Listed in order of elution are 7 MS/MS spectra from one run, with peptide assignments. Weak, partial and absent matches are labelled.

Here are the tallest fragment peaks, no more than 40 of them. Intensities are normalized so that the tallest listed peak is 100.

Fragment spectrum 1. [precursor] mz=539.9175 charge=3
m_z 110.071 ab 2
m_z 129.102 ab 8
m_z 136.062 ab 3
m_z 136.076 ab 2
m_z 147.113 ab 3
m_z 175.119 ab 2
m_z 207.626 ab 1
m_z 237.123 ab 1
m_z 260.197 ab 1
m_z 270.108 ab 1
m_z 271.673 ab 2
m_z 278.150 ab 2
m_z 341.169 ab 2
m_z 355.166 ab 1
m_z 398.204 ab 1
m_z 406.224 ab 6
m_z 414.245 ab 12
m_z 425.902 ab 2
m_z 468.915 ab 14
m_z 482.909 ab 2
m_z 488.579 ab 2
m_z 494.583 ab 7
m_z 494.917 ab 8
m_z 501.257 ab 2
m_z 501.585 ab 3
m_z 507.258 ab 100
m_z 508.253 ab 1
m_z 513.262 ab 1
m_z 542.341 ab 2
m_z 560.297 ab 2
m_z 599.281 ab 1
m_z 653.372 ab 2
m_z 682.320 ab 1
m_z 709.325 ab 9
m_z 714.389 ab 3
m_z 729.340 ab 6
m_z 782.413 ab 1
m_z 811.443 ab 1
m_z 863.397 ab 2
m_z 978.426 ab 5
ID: DERPAS(ph)APGDKPAAR
How sure: firm, 98%
PTMs: phosphorylation on S6 | Calculated mass: 1616.7308 Da | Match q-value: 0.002 | Taxon: Pseudomonas aeruginosa
Labelled peaks:
m_z 110.071 ab 2 ann n/a
m_z 129.102 ab 8 ann n/a
m_z 136.062 ab 3 ann n/a
m_z 136.076 ab 2 ann n/a
m_z 147.113 ab 3 ann n/a
m_z 175.119 ab 2 ann y1
m_z 207.626 ab 1 ann y4^2+
m_z 237.123 ab 1 ann n/a
m_z 260.197 ab 1 ann n/a
m_z 270.108 ab 1 ann int(PGD)
m_z 271.673 ab 2 ann y5^2+
m_z 278.150 ab 2 ann n/a
m_z 341.169 ab 2 ann n/a
m_z 355.166 ab 1 ann b7-H3PO4^2+
m_z 398.204 ab 1 ann int(PGDK)
m_z 406.224 ab 6 ann y8^2+
m_z 414.245 ab 12 ann y4
m_z 425.902 ab 2 ann n/a
m_z 468.915 ab 14 ann n/a
m_z 482.909 ab 2 ann n/a
m_z 488.579 ab 2 ann n/a
m_z 494.583 ab 7 ann n/a
m_z 494.917 ab 8 ann n/a
m_z 501.257 ab 2 ann n/a
m_z 501.585 ab 3 ann n/a
m_z 507.258 ab 100 ann precursor-H3PO4^3+
m_z 508.253 ab 1 ann n/a
m_z 513.262 ab 1 ann n/a
m_z 542.341 ab 2 ann y5
m_z 560.297 ab 2 ann y12-H3PO4^2+
m_z 599.281 ab 1 ann n/a
m_z 653.372 ab 2 ann n/a
m_z 682.320 ab 1 ann n/a
m_z 709.325 ab 9 ann b7-H3PO4
m_z 714.389 ab 3 ann y7
m_z 729.340 ab 6 ann n/a
m_z 782.413 ab 1 ann n/a
m_z 811.443 ab 1 ann y8
m_z 863.397 ab 2 ann b9-H3PO4
m_z 978.426 ab 5 ann b10-H3PO4

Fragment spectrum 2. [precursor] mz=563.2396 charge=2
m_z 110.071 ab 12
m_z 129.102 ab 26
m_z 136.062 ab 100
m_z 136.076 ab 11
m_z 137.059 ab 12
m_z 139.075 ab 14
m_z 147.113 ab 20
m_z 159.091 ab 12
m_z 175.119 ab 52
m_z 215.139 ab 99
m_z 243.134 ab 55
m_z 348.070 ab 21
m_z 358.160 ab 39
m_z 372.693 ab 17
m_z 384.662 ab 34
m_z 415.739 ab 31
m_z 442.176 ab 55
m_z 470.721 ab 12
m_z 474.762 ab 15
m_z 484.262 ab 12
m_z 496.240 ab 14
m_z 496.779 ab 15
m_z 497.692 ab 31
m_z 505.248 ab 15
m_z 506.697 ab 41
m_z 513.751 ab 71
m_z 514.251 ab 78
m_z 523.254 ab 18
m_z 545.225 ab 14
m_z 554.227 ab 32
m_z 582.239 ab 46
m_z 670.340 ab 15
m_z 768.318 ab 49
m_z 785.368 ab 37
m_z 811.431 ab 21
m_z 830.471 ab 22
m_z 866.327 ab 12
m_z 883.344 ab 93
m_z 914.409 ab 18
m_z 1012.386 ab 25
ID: not identified

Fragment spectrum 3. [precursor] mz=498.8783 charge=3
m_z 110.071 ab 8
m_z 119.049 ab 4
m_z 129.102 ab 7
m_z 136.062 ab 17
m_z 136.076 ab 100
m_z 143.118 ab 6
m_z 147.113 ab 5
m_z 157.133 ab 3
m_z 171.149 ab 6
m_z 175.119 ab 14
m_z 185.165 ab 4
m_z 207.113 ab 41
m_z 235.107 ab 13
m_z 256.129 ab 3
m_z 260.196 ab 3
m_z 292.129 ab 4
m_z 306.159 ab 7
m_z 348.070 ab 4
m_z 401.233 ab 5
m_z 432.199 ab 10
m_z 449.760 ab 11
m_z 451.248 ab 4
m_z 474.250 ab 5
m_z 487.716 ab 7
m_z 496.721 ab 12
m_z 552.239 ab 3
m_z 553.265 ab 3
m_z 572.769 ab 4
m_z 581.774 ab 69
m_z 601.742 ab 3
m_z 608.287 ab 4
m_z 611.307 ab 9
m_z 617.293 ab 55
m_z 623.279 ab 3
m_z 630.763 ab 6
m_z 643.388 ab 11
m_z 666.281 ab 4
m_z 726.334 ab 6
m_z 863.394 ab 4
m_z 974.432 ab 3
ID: YAGIEHDHVS(ph)MR
How sure: firm, 99%
PTMs: phosphorylation on S10 | Calculated mass: 1493.6123 Da | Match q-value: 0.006 | Taxon: Pseudomonas aeruginosa
Labelled peaks:
m_z 110.071 ab 8 ann Imm-H
m_z 119.049 ab 4 ann n/a
m_z 129.102 ab 7 ann n/a
m_z 136.062 ab 17 ann n/a
m_z 136.076 ab 100 ann Imm-Y
m_z 143.118 ab 6 ann n/a
m_z 147.113 ab 5 ann n/a
m_z 157.133 ab 3 ann n/a
m_z 171.149 ab 6 ann n/a
m_z 175.119 ab 14 ann y1
m_z 185.165 ab 4 ann n/a
m_z 207.113 ab 41 ann a2
m_z 235.107 ab 13 ann b2
m_z 256.129 ab 3 ann n/a
m_z 260.196 ab 3 ann n/a
m_z 292.129 ab 4 ann b3
m_z 306.159 ab 7 ann y2
m_z 348.070 ab 4 ann n/a
m_z 401.233 ab 5 ann n/a
m_z 432.199 ab 10 ann y7-H3PO4^2+
m_z 449.760 ab 11 ann n/a
m_z 451.248 ab 4 ann n/a
m_z 474.250 ab 5 ann y4-H3PO4
m_z 487.716 ab 7 ann n/a
m_z 496.721 ab 12 ann y8-H3PO4^2+
m_z 552.239 ab 3 ann n/a
m_z 553.265 ab 3 ann y9-H3PO4^2+
m_z 572.769 ab 4 ann n/a
m_z 581.774 ab 69 ann y10-H3PO4^2+
m_z 601.742 ab 3 ann n/a
m_z 608.287 ab 4 ann n/a
m_z 611.307 ab 9 ann y5-H3PO4
m_z 617.293 ab 55 ann y11-H3PO4^2+
m_z 623.279 ab 3 ann n/a
m_z 630.763 ab 6 ann y10^2+
m_z 643.388 ab 11 ann n/a
m_z 666.281 ab 4 ann y11^2+
m_z 726.334 ab 6 ann y6-H3PO4
m_z 863.394 ab 4 ann y7-H3PO4
m_z 974.432 ab 3 ann n/a

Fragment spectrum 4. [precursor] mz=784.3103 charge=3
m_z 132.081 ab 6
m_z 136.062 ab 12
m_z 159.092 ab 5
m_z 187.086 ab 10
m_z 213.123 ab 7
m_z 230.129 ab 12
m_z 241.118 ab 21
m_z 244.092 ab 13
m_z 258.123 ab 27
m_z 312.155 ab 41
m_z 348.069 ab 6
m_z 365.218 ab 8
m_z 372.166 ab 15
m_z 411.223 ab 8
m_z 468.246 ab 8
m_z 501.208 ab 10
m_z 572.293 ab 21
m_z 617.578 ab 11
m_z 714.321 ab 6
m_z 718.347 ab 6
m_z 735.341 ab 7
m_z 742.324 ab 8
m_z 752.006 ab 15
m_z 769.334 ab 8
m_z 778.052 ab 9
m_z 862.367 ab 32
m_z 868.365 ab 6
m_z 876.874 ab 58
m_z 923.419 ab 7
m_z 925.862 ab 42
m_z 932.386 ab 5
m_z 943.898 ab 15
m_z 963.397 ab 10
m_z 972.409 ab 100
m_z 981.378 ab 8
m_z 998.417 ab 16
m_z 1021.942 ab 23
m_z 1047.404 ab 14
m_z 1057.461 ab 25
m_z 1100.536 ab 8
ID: AWNEPGDNS(ph)NNNDRDPWGGR
How sure: good, 90%
PTMs: phosphorylation on S9 | Calculated mass: 2349.9149 Da | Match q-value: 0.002 | Taxon: Pseudomonas aeruginosa
Labelled peaks:
m_z 132.081 ab 6 ann n/a
m_z 136.062 ab 12 ann n/a
m_z 159.092 ab 5 ann Imm-W
m_z 187.086 ab 10 ann n/a
m_z 213.123 ab 7 ann n/a
m_z 230.129 ab 12 ann a2
m_z 241.118 ab 21 ann n/a
m_z 244.092 ab 13 ann n/a
m_z 258.123 ab 27 ann b2
m_z 312.155 ab 41 ann n/a
m_z 348.069 ab 6 ann n/a
m_z 365.218 ab 8 ann n/a
m_z 372.166 ab 15 ann b3
m_z 411.223 ab 8 ann n/a
m_z 468.246 ab 8 ann n/a
m_z 501.208 ab 10 ann b4
m_z 572.293 ab 21 ann y5
m_z 617.578 ab 11 ann n/a
m_z 714.321 ab 6 ann n/a
m_z 718.347 ab 6 ann n/a
m_z 735.341 ab 7 ann n/a
m_z 742.324 ab 8 ann y13-H3PO4^2+
m_z 752.006 ab 15 ann n/a
m_z 769.334 ab 8 ann n/a
m_z 778.052 ab 9 ann n/a
m_z 862.367 ab 32 ann n/a
m_z 868.365 ab 6 ann n/a
m_z 876.874 ab 58 ann y16-H3PO4^2+
m_z 923.419 ab 7 ann n/a
m_z 925.862 ab 42 ann y16^2+
m_z 932.386 ab 5 ann n/a
m_z 943.898 ab 15 ann n/a
m_z 963.397 ab 10 ann n/a
m_z 972.409 ab 100 ann n/a
m_z 981.378 ab 8 ann y17-H2O^2+
m_z 998.417 ab 16 ann y18-H3PO4^2+
m_z 1021.942 ab 23 ann n/a
m_z 1047.404 ab 14 ann y18^2+
m_z 1057.461 ab 25 ann n/a
m_z 1100.536 ab 8 ann n/a

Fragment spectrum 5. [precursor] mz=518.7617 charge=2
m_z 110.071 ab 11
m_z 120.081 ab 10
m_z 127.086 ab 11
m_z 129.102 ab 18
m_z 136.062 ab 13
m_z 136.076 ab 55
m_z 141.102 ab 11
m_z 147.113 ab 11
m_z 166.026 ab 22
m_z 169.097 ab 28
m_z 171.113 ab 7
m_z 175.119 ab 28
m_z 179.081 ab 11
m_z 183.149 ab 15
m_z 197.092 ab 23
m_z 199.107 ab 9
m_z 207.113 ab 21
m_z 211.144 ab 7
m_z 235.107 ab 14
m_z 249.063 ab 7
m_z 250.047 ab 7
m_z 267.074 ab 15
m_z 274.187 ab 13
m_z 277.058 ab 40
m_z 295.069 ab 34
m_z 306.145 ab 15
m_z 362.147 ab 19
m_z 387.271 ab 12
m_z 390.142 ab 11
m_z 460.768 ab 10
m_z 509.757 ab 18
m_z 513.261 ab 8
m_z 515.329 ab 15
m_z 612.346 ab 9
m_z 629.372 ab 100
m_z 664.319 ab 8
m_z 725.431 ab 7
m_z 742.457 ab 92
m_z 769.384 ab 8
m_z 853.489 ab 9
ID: (ac)-AT(ph)INQLVR
How sure: good, 95%
PTMs: acetylation on the N-terminus and phosphorylation on T2 | Calculated mass: 1035.5114 Da | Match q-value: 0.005 | Taxon: Pseudomonas aeruginosa
Labelled peaks:
m_z 110.071 ab 11 ann n/a
m_z 120.081 ab 10 ann n/a
m_z 127.086 ab 11 ann n/a
m_z 129.102 ab 18 ann n/a
m_z 136.062 ab 13 ann n/a
m_z 136.076 ab 55 ann n/a
m_z 141.102 ab 11 ann n/a
m_z 147.113 ab 11 ann n/a
m_z 166.026 ab 22 ann n/a
m_z 169.097 ab 28 ann n/a
m_z 171.113 ab 7 ann n/a
m_z 175.119 ab 28 ann y1
m_z 179.081 ab 11 ann n/a
m_z 183.149 ab 15 ann n/a
m_z 197.092 ab 23 ann b2-H3PO4
m_z 199.107 ab 9 ann n/a
m_z 207.113 ab 21 ann n/a
m_z 211.144 ab 7 ann n/a
m_z 235.107 ab 14 ann n/a
m_z 249.063 ab 7 ann n/a
m_z 250.047 ab 7 ann n/a
m_z 267.074 ab 15 ann a2
m_z 274.187 ab 13 ann y2
m_z 277.058 ab 40 ann b2-H2O
m_z 295.069 ab 34 ann b2
m_z 306.145 ab 15 ann n/a
m_z 362.147 ab 19 ann n/a
m_z 387.271 ab 12 ann y3
m_z 390.142 ab 11 ann b3-H2O
m_z 460.768 ab 10 ann n/a
m_z 509.757 ab 18 ann precursor-H2O^2+
m_z 513.261 ab 8 ann n/a
m_z 515.329 ab 15 ann y4
m_z 612.346 ab 9 ann y5-NH3
m_z 629.372 ab 100 ann y5
m_z 664.319 ab 8 ann n/a
m_z 725.431 ab 7 ann y6-NH3
m_z 742.457 ab 92 ann y6
m_z 769.384 ab 8 ann n/a
m_z 853.489 ab 9 ann n/a

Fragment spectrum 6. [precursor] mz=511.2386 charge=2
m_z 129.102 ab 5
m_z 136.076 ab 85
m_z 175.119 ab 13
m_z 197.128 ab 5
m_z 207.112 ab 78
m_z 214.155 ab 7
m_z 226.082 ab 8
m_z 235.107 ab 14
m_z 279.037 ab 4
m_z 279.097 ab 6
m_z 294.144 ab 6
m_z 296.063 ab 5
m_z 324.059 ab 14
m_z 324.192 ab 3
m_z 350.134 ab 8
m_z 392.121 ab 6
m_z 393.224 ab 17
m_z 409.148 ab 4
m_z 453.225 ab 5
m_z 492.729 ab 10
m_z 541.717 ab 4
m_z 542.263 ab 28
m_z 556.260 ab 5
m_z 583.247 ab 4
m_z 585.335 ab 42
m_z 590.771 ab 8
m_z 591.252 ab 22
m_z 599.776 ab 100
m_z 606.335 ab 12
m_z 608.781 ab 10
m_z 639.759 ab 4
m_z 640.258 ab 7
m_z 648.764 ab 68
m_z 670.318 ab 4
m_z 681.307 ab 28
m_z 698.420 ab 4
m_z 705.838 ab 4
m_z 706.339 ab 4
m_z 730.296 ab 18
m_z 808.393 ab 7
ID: (ac)-S(ph)NIPAELR
How sure: tentative, 45%
Labelled peaks:
m_z 129.102 ab 5 ann n/a
m_z 136.076 ab 85 ann n/a
m_z 175.119 ab 13 ann y1
m_z 197.128 ab 5 ann n/a
m_z 207.112 ab 78 ann n/a
m_z 214.155 ab 7 ann n/a
m_z 226.082 ab 8 ann b2-H3PO4
m_z 235.107 ab 14 ann n/a
m_z 279.037 ab 4 ann n/a
m_z 279.097 ab 6 ann n/a
m_z 294.144 ab 6 ann n/a
m_z 296.063 ab 5 ann a2
m_z 324.059 ab 14 ann b2
m_z 324.192 ab 3 ann n/a
m_z 350.134 ab 8 ann n/a
m_z 392.121 ab 6 ann n/a
m_z 393.224 ab 17 ann n/a
m_z 409.148 ab 4 ann a3
m_z 453.225 ab 5 ann n/a
m_z 492.729 ab 10 ann n/a
m_z 541.717 ab 4 ann n/a
m_z 542.263 ab 28 ann n/a
m_z 556.260 ab 5 ann n/a
m_z 583.247 ab 4 ann n/a
m_z 585.335 ab 42 ann y5
m_z 590.771 ab 8 ann n/a
m_z 591.252 ab 22 ann n/a
m_z 599.776 ab 100 ann n/a
m_z 606.335 ab 12 ann n/a
m_z 608.781 ab 10 ann n/a
m_z 639.759 ab 4 ann n/a
m_z 640.258 ab 7 ann n/a
m_z 648.764 ab 68 ann n/a
m_z 670.318 ab 4 ann n/a
m_z 681.307 ab 28 ann n/a
m_z 698.420 ab 4 ann y6
m_z 705.838 ab 4 ann n/a
m_z 706.339 ab 4 ann n/a
m_z 730.296 ab 18 ann n/a
m_z 808.393 ab 7 ann n/a

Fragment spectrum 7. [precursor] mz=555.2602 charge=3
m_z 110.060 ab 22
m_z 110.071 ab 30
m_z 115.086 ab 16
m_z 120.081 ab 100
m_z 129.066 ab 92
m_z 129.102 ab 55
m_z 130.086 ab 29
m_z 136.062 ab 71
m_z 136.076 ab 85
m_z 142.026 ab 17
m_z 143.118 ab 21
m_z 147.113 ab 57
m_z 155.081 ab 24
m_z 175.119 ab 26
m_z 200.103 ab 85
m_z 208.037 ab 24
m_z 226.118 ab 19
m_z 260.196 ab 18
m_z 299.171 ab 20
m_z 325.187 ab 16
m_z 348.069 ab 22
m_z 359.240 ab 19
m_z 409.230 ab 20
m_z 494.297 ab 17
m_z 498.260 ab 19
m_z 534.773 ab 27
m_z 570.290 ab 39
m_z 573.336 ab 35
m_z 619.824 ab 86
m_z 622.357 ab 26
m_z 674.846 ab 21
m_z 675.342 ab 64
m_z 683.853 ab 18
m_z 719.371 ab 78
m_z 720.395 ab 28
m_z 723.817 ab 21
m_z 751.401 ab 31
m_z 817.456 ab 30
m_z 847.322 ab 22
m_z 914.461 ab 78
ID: no reliable match

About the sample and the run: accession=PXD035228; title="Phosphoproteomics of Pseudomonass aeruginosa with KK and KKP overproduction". The sample under study is from Pseudomonas aeruginosa PAO1. Conditions of this sample: strain: PAO1; genotype: overexpression of pfkA-pfkB-pfpC (KKP) from pHERD20T; treatment: L-arabinose induction; medium: LB with ampicillin. Enzyme: trypsin. Mass spectrometer Q Exactive HF, fragmentation HCD.